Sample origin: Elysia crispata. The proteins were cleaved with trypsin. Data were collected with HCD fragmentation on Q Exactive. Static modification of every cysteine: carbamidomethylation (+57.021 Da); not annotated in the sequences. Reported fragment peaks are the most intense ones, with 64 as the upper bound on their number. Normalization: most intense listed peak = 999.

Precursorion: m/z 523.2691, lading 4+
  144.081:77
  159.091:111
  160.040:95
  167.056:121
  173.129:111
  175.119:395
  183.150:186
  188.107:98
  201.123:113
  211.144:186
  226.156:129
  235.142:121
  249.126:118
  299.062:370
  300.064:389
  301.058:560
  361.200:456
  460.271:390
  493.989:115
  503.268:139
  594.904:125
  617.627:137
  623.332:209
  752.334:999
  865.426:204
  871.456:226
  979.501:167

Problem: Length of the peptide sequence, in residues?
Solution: 16 residues in total.

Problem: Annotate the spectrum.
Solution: 159.091: W immonium; 175.119: y1; 183.150: internal IP-CO; 188.107: b3 2+; 211.144: internal IP; 226.156: internal PK; 249.126: internal FT; 361.200: y2; 460.271: y3; 623.332: y4; 752.334: b6; 865.426: b7; 871.456: y6

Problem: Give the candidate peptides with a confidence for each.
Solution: AFRDFDIPKEFTYVWR, 0.99

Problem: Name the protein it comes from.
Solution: CLIC N-terminal domain-containing protein (RRG08_021167, A0AAE0Z783), residues 195 to 210.